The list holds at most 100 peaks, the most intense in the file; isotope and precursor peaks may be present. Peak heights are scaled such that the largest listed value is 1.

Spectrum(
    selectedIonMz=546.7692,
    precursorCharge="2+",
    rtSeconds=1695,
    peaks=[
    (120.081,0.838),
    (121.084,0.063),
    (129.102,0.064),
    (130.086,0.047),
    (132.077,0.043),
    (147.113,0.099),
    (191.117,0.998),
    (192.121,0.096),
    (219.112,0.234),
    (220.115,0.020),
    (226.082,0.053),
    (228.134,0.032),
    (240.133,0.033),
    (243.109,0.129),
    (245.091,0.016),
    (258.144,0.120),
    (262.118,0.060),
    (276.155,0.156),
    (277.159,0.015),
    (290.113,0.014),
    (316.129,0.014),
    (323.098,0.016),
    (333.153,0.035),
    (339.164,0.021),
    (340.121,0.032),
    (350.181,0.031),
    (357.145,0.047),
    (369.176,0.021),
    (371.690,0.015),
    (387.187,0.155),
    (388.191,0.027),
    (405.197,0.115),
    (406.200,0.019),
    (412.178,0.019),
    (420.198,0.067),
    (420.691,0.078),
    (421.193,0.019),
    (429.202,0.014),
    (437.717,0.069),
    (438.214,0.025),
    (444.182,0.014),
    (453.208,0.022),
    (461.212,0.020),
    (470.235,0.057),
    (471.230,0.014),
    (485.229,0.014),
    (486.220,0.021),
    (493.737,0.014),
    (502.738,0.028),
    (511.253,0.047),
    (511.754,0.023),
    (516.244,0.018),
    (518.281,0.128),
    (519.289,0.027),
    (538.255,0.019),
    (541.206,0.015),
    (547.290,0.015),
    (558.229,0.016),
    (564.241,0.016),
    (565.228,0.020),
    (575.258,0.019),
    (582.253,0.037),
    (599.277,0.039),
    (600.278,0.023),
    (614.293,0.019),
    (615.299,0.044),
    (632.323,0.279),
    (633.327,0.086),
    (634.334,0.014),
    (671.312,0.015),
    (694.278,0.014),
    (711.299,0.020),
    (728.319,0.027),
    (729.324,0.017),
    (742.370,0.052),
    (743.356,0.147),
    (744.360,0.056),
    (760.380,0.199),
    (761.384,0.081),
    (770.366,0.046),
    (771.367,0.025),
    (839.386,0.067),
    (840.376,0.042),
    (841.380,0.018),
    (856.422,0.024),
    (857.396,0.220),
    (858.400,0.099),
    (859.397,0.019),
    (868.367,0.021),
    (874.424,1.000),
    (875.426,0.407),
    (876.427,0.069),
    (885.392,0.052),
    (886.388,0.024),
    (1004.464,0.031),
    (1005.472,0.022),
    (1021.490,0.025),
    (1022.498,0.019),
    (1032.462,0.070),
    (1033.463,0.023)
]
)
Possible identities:
1. AFNQNLEEK	0.99
Formula: C47H73N13O17
Protein match: Factor associated with metabolism and energy (CCDC198, Q9NVL8)
Neutral mass: 1091.524 Da
Order not fixed by the main ion series: none
Identified fragments: Imm-F (120.081), Imm-F iso1 (121.084), y1-18 (129.102), y1-17 (130.086), y1 (147.113), a2 (191.117), a2 iso1 (192.121), b2 (219.112), b2 iso1 (220.115), NL internal (228.134), NQ internal (243.109), y2-18 (258.144), FN internal (262.118), y2 (276.155), y2 iso1 (277.159), b3-17 (316.129), b3 (333.153), y6-18^2 (371.690), y3-18 (387.187), y3-18 iso1 (388.191), y3 (405.197), y3 iso1 (406.200), y7-17^2 (429.202), y7^2 (437.717), y7^2 iso1 (438.214), b4-17 (444.182), b4 (461.212), NQNL internal (470.235), NLEE internal (486.220), y8-17^2 (502.738), y8^2 (511.253), y8^2 iso1 (511.754), y4 (518.281), y4 iso1 (519.289), parent-17^2 (538.255), b5-17 (558.229), b5 (575.258), y5-17 (615.299), y5 (632.323), y5 iso1 (633.327), y5 iso2 (634.334), b6-17 (671.312), y6-18 (742.370), y6-17 (743.356), y6-17 iso1 (744.360), y6 (760.380), y6 iso1 (761.384), y7-18 (856.422), y7-17 (857.396), y7-17 iso1 (858.400), y7-17 iso2 (859.397), y7 (874.424), y7 iso1 (875.426), y7 iso2 (876.427), y8-17 (1004.464), y8-17 iso1 (1005.472), y8 (1021.490), y8 iso1 (1022.498)

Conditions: Organism of origin: Homo sapiens. Note that fragmentation was by HCD.